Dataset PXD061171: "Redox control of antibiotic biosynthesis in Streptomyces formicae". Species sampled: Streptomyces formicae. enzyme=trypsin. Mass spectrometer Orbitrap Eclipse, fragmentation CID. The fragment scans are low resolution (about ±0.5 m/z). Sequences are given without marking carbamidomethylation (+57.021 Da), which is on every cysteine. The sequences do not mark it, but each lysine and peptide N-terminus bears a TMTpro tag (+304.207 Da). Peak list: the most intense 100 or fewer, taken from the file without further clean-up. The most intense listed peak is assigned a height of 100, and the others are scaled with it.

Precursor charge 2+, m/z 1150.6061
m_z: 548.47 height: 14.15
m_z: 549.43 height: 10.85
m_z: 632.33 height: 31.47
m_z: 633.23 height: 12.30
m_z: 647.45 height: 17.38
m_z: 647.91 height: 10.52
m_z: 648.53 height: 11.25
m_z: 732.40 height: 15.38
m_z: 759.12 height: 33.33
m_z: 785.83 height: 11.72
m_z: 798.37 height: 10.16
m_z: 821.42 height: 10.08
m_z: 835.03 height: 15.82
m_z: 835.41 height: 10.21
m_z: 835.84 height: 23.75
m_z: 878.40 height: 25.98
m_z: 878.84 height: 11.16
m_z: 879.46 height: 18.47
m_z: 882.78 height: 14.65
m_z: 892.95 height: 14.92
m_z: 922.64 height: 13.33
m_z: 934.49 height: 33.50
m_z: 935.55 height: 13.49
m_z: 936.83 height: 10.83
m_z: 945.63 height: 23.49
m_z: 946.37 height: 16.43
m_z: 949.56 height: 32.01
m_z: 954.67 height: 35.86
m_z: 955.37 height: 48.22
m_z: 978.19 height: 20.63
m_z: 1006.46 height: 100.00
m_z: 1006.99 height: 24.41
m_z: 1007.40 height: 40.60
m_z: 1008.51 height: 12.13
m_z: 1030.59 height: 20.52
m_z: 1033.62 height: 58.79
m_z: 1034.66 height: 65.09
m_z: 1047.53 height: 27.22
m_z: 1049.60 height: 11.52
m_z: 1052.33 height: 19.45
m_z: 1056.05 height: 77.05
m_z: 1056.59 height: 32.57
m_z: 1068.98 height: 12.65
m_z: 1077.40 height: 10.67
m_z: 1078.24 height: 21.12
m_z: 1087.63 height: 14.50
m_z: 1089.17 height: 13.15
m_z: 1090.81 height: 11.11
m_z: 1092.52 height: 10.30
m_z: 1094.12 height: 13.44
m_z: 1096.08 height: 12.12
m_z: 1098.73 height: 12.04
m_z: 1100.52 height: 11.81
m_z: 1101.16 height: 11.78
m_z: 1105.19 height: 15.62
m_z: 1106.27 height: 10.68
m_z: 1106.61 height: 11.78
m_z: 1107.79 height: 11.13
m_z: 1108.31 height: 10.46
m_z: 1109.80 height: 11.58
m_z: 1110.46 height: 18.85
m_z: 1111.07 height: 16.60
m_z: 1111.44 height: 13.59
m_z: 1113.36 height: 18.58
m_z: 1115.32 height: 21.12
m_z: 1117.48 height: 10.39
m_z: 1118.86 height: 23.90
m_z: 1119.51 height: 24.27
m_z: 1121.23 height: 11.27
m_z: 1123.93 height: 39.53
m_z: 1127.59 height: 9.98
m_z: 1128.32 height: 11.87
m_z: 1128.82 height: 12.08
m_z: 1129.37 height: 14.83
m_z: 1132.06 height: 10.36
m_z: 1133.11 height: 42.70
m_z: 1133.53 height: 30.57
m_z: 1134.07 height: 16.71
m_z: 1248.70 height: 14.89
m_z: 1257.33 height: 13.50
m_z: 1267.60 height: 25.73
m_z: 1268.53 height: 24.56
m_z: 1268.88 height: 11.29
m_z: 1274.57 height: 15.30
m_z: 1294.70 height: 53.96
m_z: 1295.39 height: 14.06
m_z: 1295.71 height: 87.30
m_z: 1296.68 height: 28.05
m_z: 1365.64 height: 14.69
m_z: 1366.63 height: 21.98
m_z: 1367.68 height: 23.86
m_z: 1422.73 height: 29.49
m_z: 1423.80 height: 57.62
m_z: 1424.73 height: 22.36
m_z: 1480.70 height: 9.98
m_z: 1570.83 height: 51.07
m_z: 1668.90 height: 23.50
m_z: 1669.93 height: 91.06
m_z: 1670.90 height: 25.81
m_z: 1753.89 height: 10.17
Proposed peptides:
- SGVVSSIVNFGAFVDLGGVDG (0.90)
Elemental formula: C97[13C]7H163N23[15N]2O33; Calculated monoisotopic mass: 2299.2021 Da; Backbone bonds with an ion: 8 of 20
Fragment matches:
- 632.33: y7
- 633.23: y7 iso1
- 647.45: b4
- 821.42: b6
- 878.40: y9
- 934.49: b7
- 935.55: b7 iso1
- 949.56: y10
- 1006.46: y11
- 1033.62: b8
- 1267.60: y13
- 1268.53: y13 iso1
- 1294.70: b10
- 1366.63: y14
- 1422.73: b12
- 1668.90: b14